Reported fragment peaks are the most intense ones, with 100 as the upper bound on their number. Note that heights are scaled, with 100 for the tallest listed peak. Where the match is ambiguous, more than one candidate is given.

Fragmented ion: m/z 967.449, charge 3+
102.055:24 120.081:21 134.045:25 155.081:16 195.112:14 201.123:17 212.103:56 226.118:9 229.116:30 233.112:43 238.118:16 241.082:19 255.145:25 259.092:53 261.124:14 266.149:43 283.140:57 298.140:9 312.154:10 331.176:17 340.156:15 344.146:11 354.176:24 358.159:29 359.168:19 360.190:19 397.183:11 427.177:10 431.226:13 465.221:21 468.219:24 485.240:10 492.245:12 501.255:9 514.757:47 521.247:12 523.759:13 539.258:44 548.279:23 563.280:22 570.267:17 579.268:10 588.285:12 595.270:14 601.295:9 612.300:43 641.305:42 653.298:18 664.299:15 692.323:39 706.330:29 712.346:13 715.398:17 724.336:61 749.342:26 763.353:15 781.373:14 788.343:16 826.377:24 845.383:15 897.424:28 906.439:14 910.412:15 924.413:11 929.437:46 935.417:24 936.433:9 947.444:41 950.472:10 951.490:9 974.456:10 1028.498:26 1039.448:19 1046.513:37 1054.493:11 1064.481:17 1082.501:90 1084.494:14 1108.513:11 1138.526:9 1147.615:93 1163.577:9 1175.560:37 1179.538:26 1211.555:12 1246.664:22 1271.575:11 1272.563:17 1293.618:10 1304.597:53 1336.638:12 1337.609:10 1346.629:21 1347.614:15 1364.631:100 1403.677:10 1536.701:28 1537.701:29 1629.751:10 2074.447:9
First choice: GGAPGGAAGGAPGGFPGGAPPAPEAEGPTVEEVD - 90%
Elemental formula: C125H186N34O46
Monoisotopic mass: 2899.3260 Da
Bond coverage: 17 of 33
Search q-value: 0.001
Termini: one end was not made by the enzyme
Stretches of unproven order: A3-P4, P12-G14, P20-A22, P23-E26, G27-E32
Explained peaks: immonium E 102.06, immonium F 120.08, y1 134.05, PGG internal 212.10, GAP internal 226.12, y2 233.11, a4 255.15, APP internal 266.15, b4 283.14, APE internal 298.14, b5 340.16, y3-H2O 344.15, PGGAA internal 354.18, VEE internal 358.16, PGGF internal 359.17, b6 397.18, b7 468.22, PPAPE internal 492.25, b8-H2O 521.25, b8 539.26, PPAPEA internal 563.28, PAPEAE internal 595.27, b10 653.30, b11-H2O 706.33, b11 724.34, y8 845.38, y32+++ 929.44, b14 935.42, b15-H2O 1064.48, b15 1082.50, b16 1179.54, y12 1271.58, b18 1293.62, a19 1336.64, b19-H2O 1346.63, b19 1364.63, y15 1536.70, y15 isotope 1537.70, b22 1629.75

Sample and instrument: The sample was digested using trypsin. Fragmentation was done with HCD.